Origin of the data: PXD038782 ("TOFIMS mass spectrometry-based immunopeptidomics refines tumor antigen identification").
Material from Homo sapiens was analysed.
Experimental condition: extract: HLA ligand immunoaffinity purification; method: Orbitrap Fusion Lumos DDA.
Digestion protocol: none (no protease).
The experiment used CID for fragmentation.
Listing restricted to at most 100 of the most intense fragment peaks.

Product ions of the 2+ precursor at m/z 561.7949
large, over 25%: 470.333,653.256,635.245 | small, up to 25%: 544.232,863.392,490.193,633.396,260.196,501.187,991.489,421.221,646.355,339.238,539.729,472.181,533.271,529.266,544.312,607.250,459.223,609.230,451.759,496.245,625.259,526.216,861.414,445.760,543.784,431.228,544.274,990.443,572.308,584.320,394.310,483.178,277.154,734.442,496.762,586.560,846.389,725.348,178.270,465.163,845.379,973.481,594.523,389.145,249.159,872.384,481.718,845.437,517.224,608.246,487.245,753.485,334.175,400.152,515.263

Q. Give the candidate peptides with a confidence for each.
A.
1) [-17.0265]-QYNTYPIKL | secure

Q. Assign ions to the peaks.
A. 260.196: y2; 339.238: int PIK; 389.145: b3; 470.333: y4; 472.181: b4-H2O; 487.245: b8-H2O^2+; 490.193: b4; 496.245: b8^2+; 625.259: a5; 633.396: y5; 635.245: b5-H2O; 653.256: b5; 734.442: y6; 845.379: b7-H2O; 846.389: b7-H2O M+1; 863.392: b7; 973.481: b8-H2O; 991.489: b8

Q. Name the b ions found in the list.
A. b3, b4, b5, b7 and b8.

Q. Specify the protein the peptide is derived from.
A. Protein transport protein Sec61 subunit alpha isoform 1 (SEC61A1, P61619), residues 275 to 283.

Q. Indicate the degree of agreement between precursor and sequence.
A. The calculated value is m/z 561.7951, and the resulting error is -0.4 ppm.

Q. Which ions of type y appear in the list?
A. y2, y4, y5 and y6.